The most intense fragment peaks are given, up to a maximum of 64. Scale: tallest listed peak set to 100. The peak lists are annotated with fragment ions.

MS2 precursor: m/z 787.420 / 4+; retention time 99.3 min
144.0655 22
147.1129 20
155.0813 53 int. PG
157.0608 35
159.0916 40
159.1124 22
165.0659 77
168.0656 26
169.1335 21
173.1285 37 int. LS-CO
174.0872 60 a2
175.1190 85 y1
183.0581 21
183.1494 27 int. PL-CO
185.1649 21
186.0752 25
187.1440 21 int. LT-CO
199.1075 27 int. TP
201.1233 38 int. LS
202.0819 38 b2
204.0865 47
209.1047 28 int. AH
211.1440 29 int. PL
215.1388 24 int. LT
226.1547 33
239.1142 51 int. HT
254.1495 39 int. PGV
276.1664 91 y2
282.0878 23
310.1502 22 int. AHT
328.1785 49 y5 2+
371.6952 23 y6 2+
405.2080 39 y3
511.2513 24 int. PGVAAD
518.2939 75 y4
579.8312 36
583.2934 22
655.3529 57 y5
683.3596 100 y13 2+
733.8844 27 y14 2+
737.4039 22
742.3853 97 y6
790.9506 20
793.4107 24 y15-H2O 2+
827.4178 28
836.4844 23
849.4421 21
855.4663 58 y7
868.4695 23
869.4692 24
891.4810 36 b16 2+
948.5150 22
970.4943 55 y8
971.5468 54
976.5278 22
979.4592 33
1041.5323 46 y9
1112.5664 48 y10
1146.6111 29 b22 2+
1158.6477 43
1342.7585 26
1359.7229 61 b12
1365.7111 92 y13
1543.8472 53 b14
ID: NSPLVSRLTLYDIAHTPGVAADLSHIETR (prob. 99%)
Intensity explained: 66%
Bond coverage: 15 of 28
Source protein: Malate dehydrogenase (MDH2, F6TYW4)
Protein positions: 46-74
Organism: Equus caballus
Measured neutral mass: 3145.651 Da
Residues the ladder does not order: N1-S2, P3-D12, I13-A14, P17-V19

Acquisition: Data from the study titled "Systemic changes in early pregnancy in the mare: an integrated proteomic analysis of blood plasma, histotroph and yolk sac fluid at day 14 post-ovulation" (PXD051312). The biological source of the sample is Equus caballus. Peptides were generated by digestion with trypsin. The fragmentation method was HCD.